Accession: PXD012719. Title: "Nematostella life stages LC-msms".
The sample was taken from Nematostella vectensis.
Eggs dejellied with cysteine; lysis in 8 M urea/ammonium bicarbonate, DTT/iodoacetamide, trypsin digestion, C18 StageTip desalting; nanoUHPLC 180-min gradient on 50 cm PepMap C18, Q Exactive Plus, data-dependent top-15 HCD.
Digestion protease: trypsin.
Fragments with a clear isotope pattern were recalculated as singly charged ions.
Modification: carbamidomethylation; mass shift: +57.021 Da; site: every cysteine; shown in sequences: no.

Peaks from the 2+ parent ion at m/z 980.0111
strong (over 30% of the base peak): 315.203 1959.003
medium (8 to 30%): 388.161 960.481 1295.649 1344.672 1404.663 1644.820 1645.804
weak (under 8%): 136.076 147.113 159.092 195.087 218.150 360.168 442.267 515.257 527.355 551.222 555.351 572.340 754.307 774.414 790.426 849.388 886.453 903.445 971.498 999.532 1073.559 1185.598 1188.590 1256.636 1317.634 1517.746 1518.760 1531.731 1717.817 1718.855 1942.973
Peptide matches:
1. KLAELSEDLGEAMSGIPAK (99%)
Error: +2.3 ppm
Matched intensity: 73%
Bond coverage: 14 of 18
From protein: pyridoxal 5'-phosphate synthase (glutamine hydrolyzing) (NEMVEDRAFT_v1g194582, A7SXL5)
Position in protein: 298-316
Species: Nematostella vectensis
Neutral mass: 1958.008 Da
Fragment annotation: 147.11: y1, 218.15: y2, 315.20: y3, 572.34: y6, 774.41: y8, 960.48: y10, 1073.56: y11, 1188.59: y12, 1317.63: y13, 1404.66: y14, 1517.75: y15, 1717.82: y17, 442.27: b4, 555.35: b5, 886.45: b8, 999.53: b9, 1185.60: b11, 1256.64: b12, 1531.73: b15, 1644.82: b16, 527.36: a5, 971.50: precursor-NH3++, 1959.00: precursor, 1518.76: y15 isotope